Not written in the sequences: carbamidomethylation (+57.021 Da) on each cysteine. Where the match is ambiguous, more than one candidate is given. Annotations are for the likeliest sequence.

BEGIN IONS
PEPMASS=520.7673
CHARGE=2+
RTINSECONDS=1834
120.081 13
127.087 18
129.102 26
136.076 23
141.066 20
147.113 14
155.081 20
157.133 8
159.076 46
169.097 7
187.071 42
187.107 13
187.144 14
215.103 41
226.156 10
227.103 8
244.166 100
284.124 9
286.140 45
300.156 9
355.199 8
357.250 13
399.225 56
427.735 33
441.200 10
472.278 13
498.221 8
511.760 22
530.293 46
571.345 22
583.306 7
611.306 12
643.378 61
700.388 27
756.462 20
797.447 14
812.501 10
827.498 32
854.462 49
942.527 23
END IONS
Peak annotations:
147.113 y1
244.166 y2
357.250 y3
472.278 y4
571.345 y5
700.388 y6
797.447 y7
399.225 y7++
854.462 y8
427.735 y8++
187.071 b2
129.102 y1-H2O
226.156 y2-H2O
159.076 a2
511.760 prec-H2O++
127.087 int. GP-CO
155.081 int. GP
227.103 int. PE
284.124 int. EGP
441.200 int. PEVD
Candidate: GEGPEVDIPK - very strong
Mods: none | Theoretical neutral mass: 1039.5186 Da | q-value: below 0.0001
Likely also present: VDALLSAQPK, 2+, precursor 521.30. Ions: b2 215.103, b3 286.140, y5 530.293, y6 643.378, y7 756.462, y8 827.498, y9 942.527

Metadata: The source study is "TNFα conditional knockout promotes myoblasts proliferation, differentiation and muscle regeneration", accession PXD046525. The sample was taken from Mus musculus. The sample: material: primary myoblasts; genotype: floxed control (Tnf flox); time: 2 days differentiation; extract: nuclear protein fraction. The sample was digested using trypsin. The fragmentation method was HCD, and the measurements were made on Orbitrap Exploris 480.